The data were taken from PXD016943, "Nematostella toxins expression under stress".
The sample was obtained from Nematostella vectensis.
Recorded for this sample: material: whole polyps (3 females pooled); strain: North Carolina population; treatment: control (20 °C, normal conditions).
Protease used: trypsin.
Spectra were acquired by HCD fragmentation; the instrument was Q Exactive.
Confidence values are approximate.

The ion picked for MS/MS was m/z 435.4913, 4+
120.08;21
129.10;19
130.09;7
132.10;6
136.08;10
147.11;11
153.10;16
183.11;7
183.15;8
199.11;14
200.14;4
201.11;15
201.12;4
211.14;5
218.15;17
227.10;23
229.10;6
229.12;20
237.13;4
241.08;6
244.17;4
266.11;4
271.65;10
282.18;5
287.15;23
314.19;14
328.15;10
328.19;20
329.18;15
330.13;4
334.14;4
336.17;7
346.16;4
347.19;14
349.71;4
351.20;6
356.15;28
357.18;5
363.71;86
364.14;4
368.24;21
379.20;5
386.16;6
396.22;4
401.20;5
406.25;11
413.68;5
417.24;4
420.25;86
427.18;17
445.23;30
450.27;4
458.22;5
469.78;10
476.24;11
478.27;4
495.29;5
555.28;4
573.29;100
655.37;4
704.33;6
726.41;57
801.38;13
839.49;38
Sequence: HAHVPIAIVPMPEEAK
Confidence in the match: confident
Next best: none
PTMs: none
Calculated monoisotopic mass: 1737.9236 Da
Error: +7.2 ppm
Explained intensity: 78%
Backbone bonds with an ion: 13 of 15
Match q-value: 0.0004
Protein match: UspA domain-containing protein (NEMVEDRAFT_v1g242155, A7S1B4)
Taxon: Nematostella vectensis
Neutral mass: 1737.936 Da
Annotated peaks: y1-H2O+ at 129.10; y1-NH3+ at 130.09; y1+ at 147.11; internal PI-CO at 183.15; internal PE-CO at 199.11; y2-H2O+ at 200.14; internal PM-CO at 201.11; y2-NH3+ at 201.12; internal PI at 211.14; y2+ at 218.15; internal PE at 227.10; internal PM at 229.10; internal HV at 237.13; b5++ at 271.65; internal PIA at 282.18; y5++ at 287.15; b3-H2O+ at 328.15; b6++ at 328.19; y3-H2O+ at 329.18; internal EEA at 330.13; b3+ at 346.16; y3+ at 347.19; internal PEE at 356.15; b7++ at 363.71; y7++ at 401.20; a4+ at 417.24; b8++ at 420.25; internal PEEA at 427.18; b4+ at 445.23; y4-H2O+ at 458.22; b9++ at 469.78; y4+ at 476.24; y5-H2O+ at 555.28; y5+ at 573.29; b6+ at 655.37; y6+ at 704.33; b7+ at 726.41; y7+ at 801.38; b8+ at 839.49